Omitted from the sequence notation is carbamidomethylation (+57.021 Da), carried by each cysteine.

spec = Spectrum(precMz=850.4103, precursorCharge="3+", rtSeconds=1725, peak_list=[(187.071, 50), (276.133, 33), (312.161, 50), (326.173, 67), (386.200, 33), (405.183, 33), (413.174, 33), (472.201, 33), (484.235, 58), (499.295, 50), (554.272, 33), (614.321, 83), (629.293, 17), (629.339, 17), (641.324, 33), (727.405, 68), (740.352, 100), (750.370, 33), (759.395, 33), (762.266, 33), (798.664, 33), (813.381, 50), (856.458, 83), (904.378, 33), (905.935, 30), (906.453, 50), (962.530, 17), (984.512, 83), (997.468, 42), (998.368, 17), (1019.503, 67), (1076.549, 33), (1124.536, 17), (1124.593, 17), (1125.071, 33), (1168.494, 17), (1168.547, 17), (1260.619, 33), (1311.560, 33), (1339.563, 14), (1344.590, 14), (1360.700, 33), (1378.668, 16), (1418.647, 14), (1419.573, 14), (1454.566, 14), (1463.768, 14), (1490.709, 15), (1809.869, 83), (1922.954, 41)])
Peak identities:
- y4, 499.295
- y5 +D, 614.321
- y6 +L, 727.405
- y7 +E, 856.458
- y8 +Q, 984.512
- y10 +EF, 1260.619
- y15, 1809.869
- y16 +I, 1922.954
- y17^2+ +D, 1019.503
- b2 +GE, 187.071
- b7, 740.352
- b13, 1418.647
- internal-FQ, 276.133
- internal-DPI, 326.173
- internal-ELDN, 472.201
Candidates, best first:
1. GEDPIDIPSHEVEFQELDNPLR - almost certain, 99%
Mods: none
Theoretical neutral mass: 2548.2082 Da
Precursor error: +0.4 ppm

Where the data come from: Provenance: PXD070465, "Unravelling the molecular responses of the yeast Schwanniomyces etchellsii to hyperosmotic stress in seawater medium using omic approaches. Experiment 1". Experimental condition: organism: Schwanniomyces etchellsii; strain: CECT 11406; material: yeast cells. Protein digestion was performed with trypsin. Spectra were acquired on TripleTOF 6600+.